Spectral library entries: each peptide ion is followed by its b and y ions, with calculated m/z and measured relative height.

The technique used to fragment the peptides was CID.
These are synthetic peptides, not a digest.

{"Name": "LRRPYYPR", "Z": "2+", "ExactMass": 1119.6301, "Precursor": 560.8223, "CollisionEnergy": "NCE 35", "m_z": [175.119, 270.192, 272.172, 425.240, 426.294, 435.235, 504.280, 523.346, 686.410, 695.351, 849.473, 851.452, 946.526], "abundance": [55, 166, 111, 111, 833, 166, 166, 166, 111, 999, 111, 500, 111], "ion": ["y1", "b2", "y2", "b6(2+)", "b3", "y3", "y7(2+)", "b4", "b5", "y5", "b6", "y6", "b7"]}

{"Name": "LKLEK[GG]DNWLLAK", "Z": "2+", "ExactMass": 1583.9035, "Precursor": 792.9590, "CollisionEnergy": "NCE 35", "m_z": [242.186, 331.234, 355.270, 421.243, 430.237, 444.318, 478.264, 484.313, 551.306, 571.304, 615.828, 627.846, 630.397, 672.370, 684.388, 719.906, 726.451, 736.417, 744.440, 841.478, 859.467, 955.521, 1101.605, 1141.600, 1230.648, 1254.684, 1343.732, 1367.768, 1438.805], "abundance": [70, 260, 110, 10, 10, 150, 30, 120, 150, 30, 80, 120, 150, 500, 120, 390, 300, 999, 709, 350, 440, 120, 529, 160, 380, 370, 679, 460, 230], "ion": ["b2", "y3", "b3", "b6(2+)", "y7(2+)", "y4", "b7(2+)", "b4", "y8(2+)", "b8(2+)", "y9(2+)", "b9(2+)", "y5", "y10(2+)", "b10(2+)", "b11(2+)", "b5", "y11(2+)", "y6", "b6", "y7", "b7", "y8", "b8", "y9", "b9", "y10", "b10", "b11"]}

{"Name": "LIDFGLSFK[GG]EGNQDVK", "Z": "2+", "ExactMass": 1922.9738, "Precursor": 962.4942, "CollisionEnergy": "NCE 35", "m_z": [342.202, 361.208, 489.271, 516.259, 546.292, 568.311, 603.310, 633.310, 659.376, 660.331, 661.343, 689.852, 718.364, 746.408, 782.394, 789.374, 791.897, 839.907, 849.410, 889.441, 893.477, 905.952, 1031.512, 1135.615, 1178.580, 1264.657, 1265.612, 1321.679, 1378.696, 1435.722, 1563.780, 1582.786, 1678.807, 1697.813, 1777.875], "abundance": [90, 90, 100, 30, 280, 20, 120, 90, 210, 519, 190, 70, 130, 140, 140, 539, 509, 90, 519, 140, 130, 659, 519, 180, 420, 200, 999, 70, 110, 310, 60, 30, 160, 50, 70], "ion": ["b3", "y3", "b4", "y8(2+)", "b5", "b9(2+)", "y5", "y10(2+)", "b6", "y6", "b11(2+)", "y11(2+)", "y12(2+)", "b7", "b13(2+)", "y7", "y13(2+)", "b14(2+)", "y14(2+)", "b15(2+)", "b8", "y15(2+)", "y8", "b9", "y9", "b10", "y10", "b11", "y11", "y12", "b13", "y13", "b14", "y14", "b15"]}

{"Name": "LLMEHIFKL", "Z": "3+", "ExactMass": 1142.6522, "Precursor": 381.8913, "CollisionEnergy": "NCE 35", "m_z": [227.175, 260.678, 312.662, 329.208, 393.729, 407.265, 459.249, 515.791, 520.349, 657.408, 786.451], "abundance": [120, 10, 10, 40, 80, 20, 999, 470, 20, 20, 20], "ion": ["b2", "y4(2+)", "b5(2+)", "y5(2+)", "y6(2+)", "y3", "y7(2+)", "y8(2+)", "y4", "y5", "y6"]}

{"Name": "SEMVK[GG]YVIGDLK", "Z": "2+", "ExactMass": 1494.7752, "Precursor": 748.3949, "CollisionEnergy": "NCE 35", "m_z": [217.082, 260.197, 348.122, 375.224, 432.245, 447.191, 525.303, 545.329, 574.837, 618.800, 640.358, 644.398, 675.342, 689.329, 704.879, 807.461, 852.392, 951.460, 1049.599, 1064.544, 1121.566, 1148.667, 1236.593, 1279.708, 1349.677], "abundance": [60, 270, 210, 100, 599, 130, 120, 500, 300, 130, 999, 340, 20, 320, 30, 989, 140, 280, 749, 529, 110, 200, 230, 80, 130], "ion": ["b2", "y2", "b3", "y3", "y4", "b4", "y8(2+)", "y5", "y9(2+)", "b10(2+)", "y10(2+)", "y6", "b11(2+)", "b5", "y11(2+)", "y7", "b6", "b7", "y8", "b8", "b9", "y9", "b10", "y10", "b11"]}

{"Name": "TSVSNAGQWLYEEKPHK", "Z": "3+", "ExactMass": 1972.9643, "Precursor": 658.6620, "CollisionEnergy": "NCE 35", "m_z": [288.155, 375.187, 381.224, 509.319, 560.267, 615.319, 617.289, 638.362, 679.349, 707.859, 743.378, 800.399, 843.915, 845.907, 893.450, 914.437, 930.468, 931.427, 936.966], "abundance": [10, 20, 10, 10, 20, 40, 10, 450, 20, 300, 170, 250, 999, 20, 879, 30, 20, 10, 90], "ion": ["b3", "b4", "y3", "y4", "b6", "y9(2+)", "b7", "y5", "y10(2+)", "y11(2+)", "y12(2+)", "y13(2+)", "y14(2+)", "b15(2+)", "y15(2+)", "b16(2+)", "y7", "b9", "y16(2+)"]}